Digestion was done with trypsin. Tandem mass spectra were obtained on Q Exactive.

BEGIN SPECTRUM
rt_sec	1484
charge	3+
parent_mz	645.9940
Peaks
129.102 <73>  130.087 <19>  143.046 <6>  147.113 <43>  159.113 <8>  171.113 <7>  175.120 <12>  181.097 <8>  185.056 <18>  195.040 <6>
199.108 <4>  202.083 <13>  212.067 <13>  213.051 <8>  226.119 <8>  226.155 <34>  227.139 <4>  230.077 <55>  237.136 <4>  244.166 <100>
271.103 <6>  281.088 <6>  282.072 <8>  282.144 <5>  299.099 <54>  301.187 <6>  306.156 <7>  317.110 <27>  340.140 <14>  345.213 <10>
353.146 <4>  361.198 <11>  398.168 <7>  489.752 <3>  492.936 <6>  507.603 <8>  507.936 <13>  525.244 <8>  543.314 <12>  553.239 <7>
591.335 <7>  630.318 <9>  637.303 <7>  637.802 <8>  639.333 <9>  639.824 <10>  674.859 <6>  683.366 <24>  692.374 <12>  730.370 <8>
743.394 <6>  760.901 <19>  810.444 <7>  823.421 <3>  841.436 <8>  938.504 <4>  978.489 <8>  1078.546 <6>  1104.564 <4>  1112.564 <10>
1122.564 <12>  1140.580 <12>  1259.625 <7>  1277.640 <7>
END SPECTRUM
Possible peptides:
  DNSVHW[+15.9949]ERPQKPTTPK - 85%
Mods: oxidation on W6 | Elemental formula: C84H130N26O27 | Precursor error: +0.2 ppm | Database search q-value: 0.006 | Order not fixed by the main ion series: D1-N2, E7-K11, P12-T13
Peak annotations:
- y2, 244.166
- y1-18, 129.102
- b2, 230.077
- b3-18, 299.099
- y1, 147.113
- y2-18, 226.155
- b3, 317.110
- y11-18^2, 683.366
- y1-17, 130.087
- y12^2, 760.901
- internal HW[+15.9949], 340.140
- a2, 202.083
- b2-18, 212.067
- y11^2, 692.374
- y5, 543.314
- y3, 345.213
- b2-17, 213.051
- a5, 525.244
- internal PQ, 226.119
- internal PT-18, 181.097
- b4-18, 398.168
- b5, 553.239
- y13^2, 810.444
- y10^2, 591.335
- internal PT-28, 171.113
- internal VH, 237.136
- y2-17, 227.139
- internal PT, 199.108